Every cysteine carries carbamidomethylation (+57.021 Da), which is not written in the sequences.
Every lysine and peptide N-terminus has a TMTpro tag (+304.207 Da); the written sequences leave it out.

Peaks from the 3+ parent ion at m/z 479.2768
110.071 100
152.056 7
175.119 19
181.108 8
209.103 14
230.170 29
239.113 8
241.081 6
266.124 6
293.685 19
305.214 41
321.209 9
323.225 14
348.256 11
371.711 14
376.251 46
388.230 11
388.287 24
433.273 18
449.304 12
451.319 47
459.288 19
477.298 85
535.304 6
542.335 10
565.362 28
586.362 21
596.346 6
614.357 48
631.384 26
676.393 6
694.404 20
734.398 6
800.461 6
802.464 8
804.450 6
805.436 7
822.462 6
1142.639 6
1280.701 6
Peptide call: ATHQENK (confidence 99%)
Formula: C49[13C]14H104N14[15N]4O19; Monoisotopic mass: 1434.8076 Da; Error: +0.7 ppm; Intensity explained: 68%; Backbone bonds with an ion: 6 of 6; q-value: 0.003; From protein: DCC-interacting protein 13-alpha (Appl1, Q8K3H0); Position in protein: 574-580; Measured neutral mass: 1434.809 Da; Termini: one end was not made by the enzyme
Labelled peaks: 110.071 imm(H), 239.113 int(TH), 266.124 int(HQ), 305.214 cleaved tag, 348.256 a1, 371.711 b4^2+, 376.251 b1, 449.304 a2, 451.319 y1, 459.288 b2-H2O, 477.298 b2, 565.362 y2, 586.362 a3, 596.346 b3-H2O, 614.357 b3, 676.393 y3-H2O, 694.404 y3, 804.450 y4-H2O, 805.436 y4-NH3, 822.462 y4

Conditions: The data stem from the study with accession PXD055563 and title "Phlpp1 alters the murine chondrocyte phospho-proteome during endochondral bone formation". Organism(s): Mus musculus. Recorded for this sample: material: chondrocytes; extract: total protein (unenriched); fraction: 01. The digestion used trypsin. The data come from Orbitrap Fusion Lumos.